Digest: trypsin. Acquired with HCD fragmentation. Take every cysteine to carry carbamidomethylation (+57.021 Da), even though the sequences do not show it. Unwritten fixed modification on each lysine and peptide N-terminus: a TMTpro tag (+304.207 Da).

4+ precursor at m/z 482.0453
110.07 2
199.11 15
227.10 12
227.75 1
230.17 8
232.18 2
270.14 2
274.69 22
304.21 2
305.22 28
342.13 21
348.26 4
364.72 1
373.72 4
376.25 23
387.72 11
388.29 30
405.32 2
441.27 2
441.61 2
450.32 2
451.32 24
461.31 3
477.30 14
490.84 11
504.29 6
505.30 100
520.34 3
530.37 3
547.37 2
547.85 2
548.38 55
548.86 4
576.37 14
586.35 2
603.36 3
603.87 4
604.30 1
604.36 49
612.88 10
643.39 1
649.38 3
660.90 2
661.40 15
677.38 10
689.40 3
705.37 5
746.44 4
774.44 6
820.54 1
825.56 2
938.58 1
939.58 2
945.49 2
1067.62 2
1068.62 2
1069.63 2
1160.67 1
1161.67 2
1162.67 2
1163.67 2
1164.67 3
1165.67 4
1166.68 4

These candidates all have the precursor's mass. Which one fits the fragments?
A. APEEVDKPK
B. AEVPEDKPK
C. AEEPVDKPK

AEVPEDKPK, candidate B. Matched b and y ions by option: 7 for A, 12 for B and 8 for C.

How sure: high, 99%
Assigned peaks:
| m/z | ion |
|---|---|
| 199.11 | internal PE-28 |
| 227.10 | internal PE |
| 274.69 | y2^2 |
| 305.22 | cleaved tag |
| 342.13 | internal PED |
| 348.26 | a1 |
| 376.25 | b1 |
| 441.27 | y6^3 |
| 441.61 | y6^3+i |
| 451.32 | y1 |
| 477.30 | a2 |
| 490.84 | y3^2 |
| 505.30 | b2 |
| 530.37 | y2-18 |
| 548.38 | y2 |
| 576.37 | a3 |
| 586.35 | b3-18 |
| 603.87 | y5-18^2 |
| 604.36 | b3 |
| 612.88 | y5^2 |
| 661.40 | y6^2 |
| 677.38 | internal EDK |
| 689.40 | b7^2 |
| 774.44 | internal PEDK |
| 945.49 | b6 |